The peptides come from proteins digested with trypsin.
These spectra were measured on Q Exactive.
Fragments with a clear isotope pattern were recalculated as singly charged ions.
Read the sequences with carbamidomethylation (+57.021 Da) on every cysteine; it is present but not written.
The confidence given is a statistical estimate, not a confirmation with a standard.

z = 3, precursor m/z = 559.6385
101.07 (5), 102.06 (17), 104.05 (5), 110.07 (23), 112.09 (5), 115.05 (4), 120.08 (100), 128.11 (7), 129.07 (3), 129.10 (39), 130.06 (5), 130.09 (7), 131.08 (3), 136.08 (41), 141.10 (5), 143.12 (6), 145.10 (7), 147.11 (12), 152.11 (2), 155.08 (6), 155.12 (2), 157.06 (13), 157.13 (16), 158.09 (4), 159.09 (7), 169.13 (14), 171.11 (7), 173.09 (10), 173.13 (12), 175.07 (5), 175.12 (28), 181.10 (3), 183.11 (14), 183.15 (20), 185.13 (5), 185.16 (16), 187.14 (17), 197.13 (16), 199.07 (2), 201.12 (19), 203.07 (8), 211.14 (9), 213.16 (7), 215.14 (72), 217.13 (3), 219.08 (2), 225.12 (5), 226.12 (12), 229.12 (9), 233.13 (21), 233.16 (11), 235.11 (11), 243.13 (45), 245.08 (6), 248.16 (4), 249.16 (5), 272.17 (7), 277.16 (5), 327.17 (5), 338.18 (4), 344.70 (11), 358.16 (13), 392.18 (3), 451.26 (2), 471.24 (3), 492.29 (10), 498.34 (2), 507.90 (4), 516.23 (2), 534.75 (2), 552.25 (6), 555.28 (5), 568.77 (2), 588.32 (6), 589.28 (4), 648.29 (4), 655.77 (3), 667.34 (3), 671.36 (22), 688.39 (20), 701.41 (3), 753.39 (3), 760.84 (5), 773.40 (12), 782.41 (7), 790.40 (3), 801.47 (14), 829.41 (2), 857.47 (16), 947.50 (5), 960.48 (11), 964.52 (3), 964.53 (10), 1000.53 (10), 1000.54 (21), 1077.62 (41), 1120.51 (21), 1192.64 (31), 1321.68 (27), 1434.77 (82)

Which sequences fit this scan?
LELEDIYLPYRPR
ID confidence: 99%

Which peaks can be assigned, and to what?
102.06	immonium E
112.09	immonium R-17
136.08	immonium Y
158.09	y1-17
175.12	y1
215.14	a2
225.12	b2-18
243.13	b2
272.17	y2
344.70	y5(2+)
358.16	int LED
471.24	int LEDI
671.36	y5-17
688.39	y5
773.40	y12-18(2+)
782.41	y12(2+)
801.47	y6
947.50	y7-17
964.53	y7
1077.62	y8
1192.64	y9
1321.68	y10
1434.77	y11

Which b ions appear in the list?
b2.

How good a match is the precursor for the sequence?
Calculation gives m/z 559.6384, hence an error of +0.2 ppm.

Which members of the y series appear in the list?
y1, y2, y5, y6, y7, y8, y9, y10, y11 and y12.

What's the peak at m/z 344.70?
For m/z 344.70, the assignment is y5(2+): the last 5 residues (PYRPR), charge 2+.